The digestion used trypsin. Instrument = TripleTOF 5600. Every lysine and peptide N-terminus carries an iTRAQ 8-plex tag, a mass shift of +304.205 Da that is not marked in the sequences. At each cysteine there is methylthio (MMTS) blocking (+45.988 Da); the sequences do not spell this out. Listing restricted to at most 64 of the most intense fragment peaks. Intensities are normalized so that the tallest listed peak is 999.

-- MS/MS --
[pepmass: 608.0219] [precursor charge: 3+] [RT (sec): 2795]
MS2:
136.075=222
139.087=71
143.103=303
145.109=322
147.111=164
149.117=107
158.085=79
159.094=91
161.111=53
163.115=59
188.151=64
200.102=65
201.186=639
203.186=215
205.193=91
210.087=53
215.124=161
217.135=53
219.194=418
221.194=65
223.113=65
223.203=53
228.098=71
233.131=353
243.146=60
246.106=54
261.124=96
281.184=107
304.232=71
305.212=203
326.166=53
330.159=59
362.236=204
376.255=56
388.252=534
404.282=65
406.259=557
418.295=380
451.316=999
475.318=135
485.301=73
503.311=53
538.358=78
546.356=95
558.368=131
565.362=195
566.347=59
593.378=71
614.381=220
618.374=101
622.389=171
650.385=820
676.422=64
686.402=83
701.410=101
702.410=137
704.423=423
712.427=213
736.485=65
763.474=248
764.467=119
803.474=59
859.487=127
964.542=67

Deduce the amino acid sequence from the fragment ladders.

Neutral mass 1821.044 Da (precursor m/z 608.0219, 3+).

y ions, from the C-terminus, starting at water plus a proton (19.018):
y1 451.316: +432.298 = K(+304.21)
y2 614.381: +163.065 = Y
y3 701.410: +87.029 = S
y5 859.487: +158.077 = perhaps A + S, or G + T (order unknown)
The whole peptide (MH+) lies 962.56 above the last y ion, matching residues left unassigned

b ladder, starting at 1.007 for a proton, read from the N-terminus:
b1 406.259: +405.252 = T with the terminal +304.21
b2 503.311: +97.052 = P
b3 650.385: +147.074 = F
b4 763.474: +113.089 = L/I

Between the cleavages of b 763.474 and y 859.487, by the precursor mass: 200.10 = perhaps A + E, or L/I + S, or T + V (order unknown)

Partial sequence: TPFL(200.10 Da)(158.077 Da)SYK. I and L are not distinguished.

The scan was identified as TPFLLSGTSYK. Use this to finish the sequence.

200.10 Da is LS, whose residues add up to 200.116.
158.077 Da is GT, whose residues add up to 158.069.
The whole peptide comes to 1821.050 Da, against 1821.044 measured.

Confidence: almost certain
Interpreted peaks:
* 136.075 = imm Y
* 228.098 = int(SGT-H2O)
* 246.106 = int(SGT)
* 305.212 = cleaved tag
* 406.259 = b1
* 451.316 = y1
* 475.318 = a2
* 485.301 = b2-H2O
* 503.311 = b2
* 614.381 = y2
* 622.389 = a3
* 650.385 = b3
* 701.410 = y3
* 763.474 = b4
* 859.487 = y5